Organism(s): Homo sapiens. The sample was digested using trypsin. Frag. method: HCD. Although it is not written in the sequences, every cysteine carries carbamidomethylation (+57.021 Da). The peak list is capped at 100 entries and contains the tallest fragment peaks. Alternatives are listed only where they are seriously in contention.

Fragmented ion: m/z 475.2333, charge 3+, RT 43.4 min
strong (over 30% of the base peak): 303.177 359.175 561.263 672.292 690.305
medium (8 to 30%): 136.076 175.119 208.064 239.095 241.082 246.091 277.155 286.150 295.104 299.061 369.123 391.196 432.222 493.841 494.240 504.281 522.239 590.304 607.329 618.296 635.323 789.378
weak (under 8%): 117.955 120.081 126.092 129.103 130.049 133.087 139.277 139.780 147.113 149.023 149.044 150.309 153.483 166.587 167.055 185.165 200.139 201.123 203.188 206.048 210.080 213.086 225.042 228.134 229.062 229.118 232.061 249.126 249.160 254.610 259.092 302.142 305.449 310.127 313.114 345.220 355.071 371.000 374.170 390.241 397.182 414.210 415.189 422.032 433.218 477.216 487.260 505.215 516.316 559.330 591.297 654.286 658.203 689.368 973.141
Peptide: MNLYLVEEEQR, secure, 99%
Theoretical neutral mass: 1422.6813 Da; Precursor mass error: -2.3 ppm; Bond coverage: 9 of 10; Organism: Homo sapiens; Neutral mass: 1422.678 Da; Stretches of unproven order: M1-N2
Peak assignments:
  136.08 imm. Y
  175.12 y1
  200.14 internal NL-CO
  201.12 internal VE-CO
  228.13 internal NL
  229.06 b2-NH3
  229.12 internal VE
  241.08 internal EE-H2O
  246.09 b2
  249.16 internal LY-CO
  259.09 internal EE
  277.16 internal LY
  286.15 y2-NH3
  303.18 y2
  359.18 b3
  390.24 internal LYL
  391.20 internal NLY
  414.21 y3-H2O
  415.19 y3-NH3
  432.22 y3
  494.24 a4
  504.28 internal NLYL
  505.22 b4-NH3
  522.24 b4
  561.26 y4
  607.33 a5
  618.30 b5-NH3
  635.32 b5
  672.29 y5-H2O
  690.31 y5
  789.38 y6